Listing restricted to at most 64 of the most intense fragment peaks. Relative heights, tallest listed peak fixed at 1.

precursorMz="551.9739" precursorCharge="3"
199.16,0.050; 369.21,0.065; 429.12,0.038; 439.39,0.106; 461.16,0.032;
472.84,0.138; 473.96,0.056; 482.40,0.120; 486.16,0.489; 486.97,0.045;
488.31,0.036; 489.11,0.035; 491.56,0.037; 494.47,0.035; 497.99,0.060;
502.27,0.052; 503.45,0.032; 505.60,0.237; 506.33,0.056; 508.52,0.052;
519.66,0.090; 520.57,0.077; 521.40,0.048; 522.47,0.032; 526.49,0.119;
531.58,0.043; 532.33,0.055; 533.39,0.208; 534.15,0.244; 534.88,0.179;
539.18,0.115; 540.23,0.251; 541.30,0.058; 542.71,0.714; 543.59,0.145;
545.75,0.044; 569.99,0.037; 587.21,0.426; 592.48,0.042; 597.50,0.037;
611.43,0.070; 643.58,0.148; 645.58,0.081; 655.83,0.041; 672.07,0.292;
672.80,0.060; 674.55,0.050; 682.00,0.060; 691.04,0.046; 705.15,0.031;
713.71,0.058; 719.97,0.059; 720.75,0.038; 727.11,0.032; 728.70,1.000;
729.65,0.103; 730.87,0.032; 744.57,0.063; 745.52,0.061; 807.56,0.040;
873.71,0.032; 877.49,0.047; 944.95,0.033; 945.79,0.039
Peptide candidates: {"VVIGLYGNQVPHTTR": 0.99}
Molecular formula: C74H120N22O21 | Error: +0.0 ppm | Share of listed intensity explained: 43% | Cleavages seen: 7 of 14 | Stretches of unproven order: G7-Q9, P11-R15
Ions assigned: 611.43 [y5]; 505.60 [y9^2]; 587.21 [y10^2]; 643.58 [y11^2]; 672.07 [y12^2]; 728.70 [y13^2]; 486.16 [y13^3]; 199.16 [b2]; 369.21 [b4]; 482.40 [b5]; 645.58 [b6]; 472.84 [b9^2]

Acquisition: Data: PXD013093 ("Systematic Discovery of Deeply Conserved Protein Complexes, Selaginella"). Origin (species): Selaginella moellendorffii. The sample: run type: fraction series; material: green tissue; extract: native protein extract, size exclusion chromatography; fraction: SEC fraction 33. The digest was prepared with trypsin. Data were collected on Orbitrap Fusion Lumos. Fragment m/z values are accurate only to about 0.5.